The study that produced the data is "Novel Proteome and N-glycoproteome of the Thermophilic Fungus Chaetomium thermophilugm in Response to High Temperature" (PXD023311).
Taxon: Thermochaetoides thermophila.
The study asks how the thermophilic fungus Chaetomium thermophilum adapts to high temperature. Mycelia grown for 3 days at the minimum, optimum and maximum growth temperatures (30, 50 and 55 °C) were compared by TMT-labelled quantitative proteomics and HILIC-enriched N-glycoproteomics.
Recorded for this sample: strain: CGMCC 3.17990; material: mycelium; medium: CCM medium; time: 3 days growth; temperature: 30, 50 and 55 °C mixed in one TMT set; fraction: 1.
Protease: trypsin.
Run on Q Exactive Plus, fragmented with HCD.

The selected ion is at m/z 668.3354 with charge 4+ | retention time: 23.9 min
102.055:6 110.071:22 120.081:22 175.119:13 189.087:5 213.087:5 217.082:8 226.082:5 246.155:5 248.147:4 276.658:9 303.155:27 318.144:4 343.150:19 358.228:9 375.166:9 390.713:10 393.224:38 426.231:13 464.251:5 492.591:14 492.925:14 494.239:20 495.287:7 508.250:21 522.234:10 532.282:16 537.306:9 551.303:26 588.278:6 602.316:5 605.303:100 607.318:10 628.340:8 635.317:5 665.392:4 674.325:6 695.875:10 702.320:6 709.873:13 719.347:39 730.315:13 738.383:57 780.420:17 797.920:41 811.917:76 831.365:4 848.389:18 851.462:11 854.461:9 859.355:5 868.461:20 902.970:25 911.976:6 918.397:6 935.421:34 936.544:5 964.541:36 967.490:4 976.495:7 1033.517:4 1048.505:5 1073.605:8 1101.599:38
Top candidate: [TMT6plex]-QHGIDALHPGYGFLSENPDFAR 99%
Calculated mass: 2669.3189 Da | Mass error: -2.4 ppm | Backbone bonds with an ion: 20 of 21 | Protein match: Acetyl-CoA hydrolase (CTHT_0015140, G0S1X1) | Residues: 762-783 | Residues whose order the peaks leave open: P9-G10
Annotation:
- 102.055: imm E
- 110.071: imm H
- 120.081: imm F
- 175.119: y1
- 189.087: int(SE-28)
- 213.087: int(PD)
- 217.082: int(SE)
- 246.155: y2
- 248.147: b2^2
- 276.658: b3^2
- 303.155: y5^2
- 318.144: int(PGY)
- 358.228: b1
- 375.166: int(PGYG)
- 390.713: b5^2
- 393.224: y3
- 426.231: b6^2
- 492.591: b12^3
- 492.925: b12^3+i
- 495.287: b2
- 508.250: y4
- 522.234: int(PGYGF)
- 551.303: b8^2
- 588.278: y5-17
- 605.303: y5
- 628.340: b10^2
- 635.317: int(PGYGFL)
- 665.392: b4
- 702.320: y6-17
- 709.873: b11^2
- 719.347: y6
- 738.383: b12^2
- 780.420: b5
- 811.917: b13^2
- 831.365: y7-17
- 848.389: y7
- 851.462: b6
- 868.461: b14^2
- 902.970: b15-18^2
- 911.976: b15^2
- 918.397: y8-17
- 935.421: y8
- 936.544: a7
- 964.541: b7
- 967.490: b16-18^2
- 976.495: b16^2
- 1033.517: b17^2
- 1048.505: y9
- 1073.605: a8
- 1101.599: b8